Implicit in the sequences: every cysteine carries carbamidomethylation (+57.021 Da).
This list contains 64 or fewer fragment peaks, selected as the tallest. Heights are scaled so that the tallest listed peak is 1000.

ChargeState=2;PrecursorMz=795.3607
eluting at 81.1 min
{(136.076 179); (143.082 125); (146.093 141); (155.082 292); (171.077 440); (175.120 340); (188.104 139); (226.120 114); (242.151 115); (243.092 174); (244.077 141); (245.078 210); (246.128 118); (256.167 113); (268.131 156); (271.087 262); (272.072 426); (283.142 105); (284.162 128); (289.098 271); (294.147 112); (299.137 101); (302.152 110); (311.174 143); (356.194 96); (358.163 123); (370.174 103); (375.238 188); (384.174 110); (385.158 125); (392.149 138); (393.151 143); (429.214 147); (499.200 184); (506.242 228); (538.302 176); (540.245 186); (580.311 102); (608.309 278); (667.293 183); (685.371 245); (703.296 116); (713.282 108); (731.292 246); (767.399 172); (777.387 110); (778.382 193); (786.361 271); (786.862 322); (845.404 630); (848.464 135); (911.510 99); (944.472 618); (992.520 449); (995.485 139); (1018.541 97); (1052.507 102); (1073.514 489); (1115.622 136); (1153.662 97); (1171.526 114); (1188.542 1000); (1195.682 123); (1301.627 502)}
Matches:
* QCLN(+0.98)EVCFYSLR - almost certain
Elemental formula: C68H104N18O22S2
Calculated mass: 1588.7014 Da
Error: +3.4 ppm
Matched intensity: 50%
Bonds covered: 9 of 11
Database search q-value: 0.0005
Residues the ladder does not order: Q1-C2, S10-L11
Assignments: 136.076 -> immonium Y, 175.120 -> y1, 245.078 -> int N(+0.98)E, 271.087 -> b2-H2O, 272.072 -> b2-NH3, 289.098 -> b2, 358.163 -> int LN(+0.98)E, 375.238 -> y3, 384.174 -> b3-H2O, 385.158 -> b3-NH3, 499.200 -> b4-H2O, 538.302 -> y4, 685.371 -> y5, 786.361 -> p-H2O++, 786.862 -> p-H2O++ 13C, 845.404 -> y6, 944.472 -> y7, 1073.514 -> y8, 1171.526 -> y9-NH3, 1188.542 -> y9, 1301.627 -> y10

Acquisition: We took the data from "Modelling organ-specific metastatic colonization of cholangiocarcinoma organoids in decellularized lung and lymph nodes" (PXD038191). Material from Homo sapiens was analysed. Sample details: material: decellularized lung tissue. Peptides were generated by digestion with trypsin. Run on Orbitrap Fusion Lumos, fragmented with HCD.